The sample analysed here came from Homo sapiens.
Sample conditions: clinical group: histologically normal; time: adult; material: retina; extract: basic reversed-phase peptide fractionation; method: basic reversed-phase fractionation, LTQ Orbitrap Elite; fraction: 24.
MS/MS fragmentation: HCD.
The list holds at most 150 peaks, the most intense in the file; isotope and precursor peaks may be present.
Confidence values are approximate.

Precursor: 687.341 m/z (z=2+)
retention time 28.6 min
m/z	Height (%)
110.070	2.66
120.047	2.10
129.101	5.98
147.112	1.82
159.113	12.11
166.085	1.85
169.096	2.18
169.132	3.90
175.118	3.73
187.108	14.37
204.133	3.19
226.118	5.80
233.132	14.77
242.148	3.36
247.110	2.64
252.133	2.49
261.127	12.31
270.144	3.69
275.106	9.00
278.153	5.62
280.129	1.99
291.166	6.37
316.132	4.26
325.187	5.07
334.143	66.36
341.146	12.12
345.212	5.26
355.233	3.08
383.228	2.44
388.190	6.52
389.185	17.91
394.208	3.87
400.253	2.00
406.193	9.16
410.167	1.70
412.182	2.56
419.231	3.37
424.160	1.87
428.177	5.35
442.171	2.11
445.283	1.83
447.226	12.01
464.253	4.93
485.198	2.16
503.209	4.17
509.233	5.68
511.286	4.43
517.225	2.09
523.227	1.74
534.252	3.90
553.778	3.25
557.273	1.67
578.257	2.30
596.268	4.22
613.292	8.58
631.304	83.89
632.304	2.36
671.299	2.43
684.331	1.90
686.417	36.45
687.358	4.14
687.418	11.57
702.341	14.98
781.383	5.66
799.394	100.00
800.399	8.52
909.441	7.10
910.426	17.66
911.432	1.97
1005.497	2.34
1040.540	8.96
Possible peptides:
#1 SVM(ox)LQPAPQDSGK, probability 0.99
Mods: oxidation on M3 | Chemical formula: C57H96N16O21S | Theoretical neutral mass: 1372.6657 Da | Backbone bonds with an ion: 11 of 12 | Protein match: S-arrestin (SAG, P10523) | Order taken from the database: S1-V2
Explained peaks: 147.112 (y1 +K), 204.133 (y2 +G), 291.166 (y3 +S), 406.193 (y4 +D), 534.252 (y5 +Q), 631.304 (y6 +P), 702.341 (y7 +A), 799.394 (y8 +P), 1040.540 (y10 +LQ), 187.108 (b2 +SV), 334.143 (b3 +M(ox)), 447.226 (b4 +L), 129.101 (y1-H2O), 517.225 (y5-NH3), 613.292 (y6-H2O), 684.331 (y7-H2O), 781.383 (y8-H2O), 909.441 (y9-H2O), 910.426 (y9-NH3), 169.096 (b2-H2O), 270.144 (b3-CH4SO), 316.132 (b3-H2O), 383.228 (b4-CH4SO), 511.286 (b5-CH4SO), 557.273 (b5-H2O), 159.113 (a2), 419.231 (a4), 226.118 (internal QP), 233.132 (internal M(ox)L-CO), 242.148 (internal LQ), 247.110 (internal VM(ox)), 261.127 (internal M(ox)L), 341.146 (internal PQD), 389.185 (internal M(ox)LQ), 394.208 (internal QPAP), 412.182 (internal APQD), 428.177 (internal PQDS), 485.198 (internal PQDSG), 509.233 (internal PAPQD), 596.268 (internal PAPQDS), 632.304 (y6 13C), 800.399 (y8 13C), 911.432 (y9-NH3 13C)